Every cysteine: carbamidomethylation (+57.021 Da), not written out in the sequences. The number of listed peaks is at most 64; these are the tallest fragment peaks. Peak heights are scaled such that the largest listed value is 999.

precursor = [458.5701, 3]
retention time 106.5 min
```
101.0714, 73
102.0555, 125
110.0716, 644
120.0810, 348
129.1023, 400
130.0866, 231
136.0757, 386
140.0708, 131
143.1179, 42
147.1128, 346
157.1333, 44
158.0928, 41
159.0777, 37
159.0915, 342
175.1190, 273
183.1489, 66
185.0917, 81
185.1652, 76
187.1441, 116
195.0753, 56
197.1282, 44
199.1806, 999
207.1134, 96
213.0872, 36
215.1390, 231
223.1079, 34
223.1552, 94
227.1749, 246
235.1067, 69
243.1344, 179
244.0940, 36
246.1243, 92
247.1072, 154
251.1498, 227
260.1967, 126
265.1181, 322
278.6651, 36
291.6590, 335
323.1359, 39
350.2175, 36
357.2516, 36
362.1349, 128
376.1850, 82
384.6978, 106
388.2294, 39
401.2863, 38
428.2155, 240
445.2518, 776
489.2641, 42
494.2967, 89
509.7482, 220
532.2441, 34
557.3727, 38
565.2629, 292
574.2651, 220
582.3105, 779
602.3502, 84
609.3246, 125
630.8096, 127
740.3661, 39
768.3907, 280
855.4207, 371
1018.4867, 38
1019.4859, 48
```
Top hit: LLEYSWHGNVR (0.99)
PTMs: none | Share of listed intensity explained: 64% | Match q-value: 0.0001 | Observed mass: 1372.688 Da | Stretches of unproven order: N9-V10
Fragment matches:
```
101.0714, 73 none
102.0555, 125 E immonium
110.0716, 644 H immonium
120.0810, 348 none
129.1023, 400 none
130.0866, 231 none
136.0757, 386 Y immonium
140.0708, 131 none
143.1179, 42 none
147.1128, 346 none
157.1333, 44 none
158.0928, 41 y1-NH3
159.0777, 37 none
159.0915, 342 W immonium
175.1190, 273 y1
183.1489, 66 none
185.0917, 81 none
185.1652, 76 none
187.1441, 116 none
195.0753, 56 none
197.1282, 44 none
199.1806, 999 a2
207.1134, 96 none
213.0872, 36 none
215.1390, 231 internal-LE-CO
223.1079, 34 none
223.1552, 94 none
227.1749, 246 b2
235.1067, 69 none
243.1344, 179 internal-LE
244.0940, 36 none
246.1243, 92 none
247.1072, 154 none
251.1498, 227 none
260.1967, 126 none
265.1181, 322 none
278.6651, 36 none
291.6590, 335 y5 2+
323.1359, 39 none
350.2175, 36 none
357.2516, 36 none
362.1349, 128 none
376.1850, 82 y6-NH3 2+
384.6978, 106 y6 2+
388.2294, 39 y3
401.2863, 38 none
428.2155, 240 y7 2+
445.2518, 776 y4
489.2641, 42 none
494.2967, 89 none
509.7482, 220 y8 2+
532.2441, 34 none
557.3727, 38 none
565.2629, 292 y9-H2O 2+
574.2651, 220 y9 2+
582.3105, 779 y5
602.3502, 84 none
609.3246, 125 none
630.8096, 127 y10 2+
740.3661, 39 none
768.3907, 280 y6
855.4207, 371 y7
1018.4867, 38 y8
1019.4859, 48 y8 isotope
```

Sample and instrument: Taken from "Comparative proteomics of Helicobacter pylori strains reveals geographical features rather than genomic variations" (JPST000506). Sample conditions: organism: Helicobacter pylori. The proteins were cleaved with trypsin.